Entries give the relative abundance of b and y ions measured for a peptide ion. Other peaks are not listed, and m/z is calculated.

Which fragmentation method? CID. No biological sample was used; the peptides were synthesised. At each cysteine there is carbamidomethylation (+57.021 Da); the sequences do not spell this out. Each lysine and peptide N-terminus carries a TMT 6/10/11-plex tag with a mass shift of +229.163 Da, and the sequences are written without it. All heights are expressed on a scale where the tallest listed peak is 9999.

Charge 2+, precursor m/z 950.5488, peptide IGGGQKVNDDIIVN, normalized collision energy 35
343.254  200 b1 / 549.855  300 b7^2 / 606.877  500 b8^2 / 642.377  100 b5 / 664.390  5898 b9^2 / 721.904  7797 b10^2 / 722.404  3501 y11^2 / 778.446  6298 b11^2 / 834.988  9999 b12^2 / 884.522  8300 b13^2 /
999.635  200 b6 / 1098.703  300 b7 / 1327.773  200 b9 / 1442.800  100 b10 / 1555.884  100 b11 / 1557.843  200 y13

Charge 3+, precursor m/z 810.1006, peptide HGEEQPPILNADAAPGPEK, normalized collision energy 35
301.689  200 y3^2 / 367.229  100 b1 / 376.276  200 y1 / 378.726  2400 y5^2 / 414.245  400 y6^2 / 505.318  200 y2 / 553.293  100 b3 / 559.296  300 b8^2 / 602.371  800 y3 / 615.838  400 b9^2 /
659.393  700 y4 / 672.859  500 b10^2 / 682.336  300 b4 / 708.378  1500 b11^2 / 756.445  9999 y5 / 765.891  1600 b12^2 / 801.410  1300 b13^2 / 827.482  1000 y6 / 836.928  7499 b14^2 / 885.455  400 b15^2 /
898.520  400 y7 / 913.965  700 b16^2 / 1013.547  300 y8 / 1027.013  100 b18^2 / 1084.584  100 y9 / 1117.584  400 b8 / 1198.627  200 y10 / 1230.668  300 b9 / 1601.812  100 b13 / 1672.849  900 b14

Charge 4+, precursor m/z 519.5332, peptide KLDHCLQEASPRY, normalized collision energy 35
182.081  200 y1 / 218.121  100 y3^2 / 261.637  200 y4^2 / 294.218  200 b1^2 / 318.204  500 b4^3 / 338.182  200 y2 / 350.760  100 b2^2 / 361.677  100 y6^2 / 371.548  6000 b5^3 / 408.273  3100 b3^2 /
409.242  3999 b6^3 / 420.865  200 y10^3 / 425.706  700 y7^2 / 435.235  1800 y3 / 451.929  9999 b7^3 / 476.803  4799 b4^2 / 482.248  700 y8^2 / 494.943  9301 b8^3 / 496.902  800 y12^3 / 522.267  200 y4 /
547.633  500 b10^3 / 556.818  5400 b5^2 / 562.264  600 y9^2 / 579.983  300 b11^3 / 587.428  400 b1 / 593.304  4099 y5 / 613.360  5698 b6^2 / 630.793  800 y10^2 / 632.017  1000 b12^3 / 677.389  1700 b7^2 /
688.307  300 y11^2 / 700.512  300 b2 / 722.347  4299 y6 / 741.911  300 b8^2 / 777.429  300 b9^2 / 815.539  300 b3 / 850.405  2900 y7 / 963.489  300 y8

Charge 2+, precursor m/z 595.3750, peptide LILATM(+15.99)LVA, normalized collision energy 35
640.460  2001 b4 / 888.543  6001 b6 / 1001.627  9999 b7

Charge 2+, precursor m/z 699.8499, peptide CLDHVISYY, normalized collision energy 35
345.145  1404 y2 / 378.189  7016 b4^2 / 390.201  175 b1 / 427.723  8944 b5^2 / 432.177  702 y3 / 448.711  526 y7^2 / 484.265  9999 b6^2 / 503.285  351 b2 / 527.781  7367 b7^2 / 545.261  1228 y4 /
609.313  2106 b8^2 / 618.312  3156 b3 / 644.329  175 y5 / 755.371  2807 b4 / 781.388  351 y6 / 854.439  4384 b5 / 967.523  4035 b6 / 1054.555  526 b7

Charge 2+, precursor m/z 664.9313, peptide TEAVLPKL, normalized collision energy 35
331.218  700 b1 / 460.260  2400 b2 / 489.360  400 y2 / 531.298  2800 b3 / 586.413  9999 y3 / 599.384  3601 b7^2 / 630.366  4899 b4 / 699.497  3601 y4 / 743.450  6401 b5 / 798.565  1600 y5 /
840.503  100 b6 / 869.602  2300 y6 / 998.645  1300 y7

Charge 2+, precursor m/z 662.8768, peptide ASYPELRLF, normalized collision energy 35
279.170  200 y2 / 301.207  700 b1 / 388.239  900 b2 / 435.271  200 y3 / 523.795  6601 b7^2 / 548.355  9999 y4 / 551.303  2700 b3 / 580.337  1200 b8^2 / 648.355  200 b4 / 774.451  1700 y6 /
777.398  9799 b5 / 890.482  800 b6 / 937.514  600 y7 / 1024.546  1500 y8

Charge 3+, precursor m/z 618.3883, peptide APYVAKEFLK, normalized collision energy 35
301.207  1400 b1 / 376.276  1200 y1 / 489.360  900 y2 / 544.847  600 b6^2 / 561.323  700 b3 / 597.387  1400 y6^2 / 636.428  900 y3 / 646.921  500 y7^2 / 660.392  400 b4 / 682.903  800 b8^2 /
728.452  400 y8^2 / 731.429  200 b5 / 739.445  600 b9^2 / 765.471  500 y4 / 776.979  9999 y9^2